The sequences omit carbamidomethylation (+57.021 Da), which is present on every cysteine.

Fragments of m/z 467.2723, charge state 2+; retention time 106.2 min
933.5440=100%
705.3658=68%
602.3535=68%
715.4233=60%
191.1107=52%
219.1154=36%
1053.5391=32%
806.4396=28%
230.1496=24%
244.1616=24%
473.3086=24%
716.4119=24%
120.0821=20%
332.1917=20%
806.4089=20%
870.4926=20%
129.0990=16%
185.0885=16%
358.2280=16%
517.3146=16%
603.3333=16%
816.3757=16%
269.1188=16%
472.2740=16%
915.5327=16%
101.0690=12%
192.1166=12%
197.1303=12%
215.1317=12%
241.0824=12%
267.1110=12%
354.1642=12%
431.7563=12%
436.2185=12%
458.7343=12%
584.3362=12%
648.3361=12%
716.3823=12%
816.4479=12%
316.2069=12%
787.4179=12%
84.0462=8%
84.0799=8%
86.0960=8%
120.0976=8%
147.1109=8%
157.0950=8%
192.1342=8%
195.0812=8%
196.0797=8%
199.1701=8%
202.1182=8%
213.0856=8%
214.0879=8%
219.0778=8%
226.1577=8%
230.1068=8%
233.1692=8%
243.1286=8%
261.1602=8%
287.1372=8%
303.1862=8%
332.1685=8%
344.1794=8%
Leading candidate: AFLETKPK
Confidence: 0.99
Formula: C44H72N10O12
Error: -3.3 ppm
Explained intensity: 48%
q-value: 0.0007
Observed mass: 932.530 Da
Residues whose order the peaks leave open: T5-K6
Peak annotations:
933.5440=100% = prec
705.3658=68% = n/a
602.3535=68% = y5
715.4233=60% = y6
191.1107=52% = a2
219.1154=36% = b2
1053.5391=32% = n/a
806.4396=28% = n/a
230.1496=24% = n/a
244.1616=24% = y2
473.3086=24% = y4
716.4119=24% = n/a
120.0821=20% = Imm-F
332.1917=20% = b3
806.4089=20% = n/a
870.4926=20% = n/a
129.0990=16% = y1-H2O
185.0885=16% = n/a
358.2280=16% = y6 2+
517.3146=16% = n/a
603.3333=16% = n/a
816.3757=16% = n/a
269.1188=16% = n/a
472.2740=16% = internal LETK
915.5327=16% = n/a
101.0690=12% = n/a
192.1166=12% = a2 isotope
197.1303=12% = n/a
215.1317=12% = n/a
241.0824=12% = n/a
267.1110=12% = n/a
354.1642=12% = n/a
431.7563=12% = y7 2+
436.2185=12% = n/a
458.7343=12% = n/a
584.3362=12% = y5-H2O
648.3361=12% = n/a
716.3823=12% = n/a
816.4479=12% = n/a
316.2069=12% = n/a
787.4179=12% = b7
84.0462=8% = Imm-E-H2O
84.0799=8% = Imm-K-NH3
86.0960=8% = Imm-L/I
120.0976=8% = n/a
147.1109=8% = y1
157.0950=8% = n/a
192.1342=8% = n/a
195.0812=8% = n/a
196.0797=8% = n/a
199.1701=8% = n/a
202.1182=8% = n/a
213.0856=8% = n/a
214.0879=8% = n/a
219.0778=8% = n/a
226.1577=8% = y2-H2O
230.1068=8% = n/a
233.1692=8% = n/a
243.1286=8% = n/a
261.1602=8% = n/a
287.1372=8% = n/a
303.1862=8% = n/a
332.1685=8% = n/a
344.1794=8% = internal LET

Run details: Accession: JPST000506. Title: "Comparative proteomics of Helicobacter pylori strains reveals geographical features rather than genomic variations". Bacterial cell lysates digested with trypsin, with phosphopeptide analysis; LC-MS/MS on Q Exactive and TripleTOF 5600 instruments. Sample details: organism: Helicobacter pylori. Protease used: trypsin.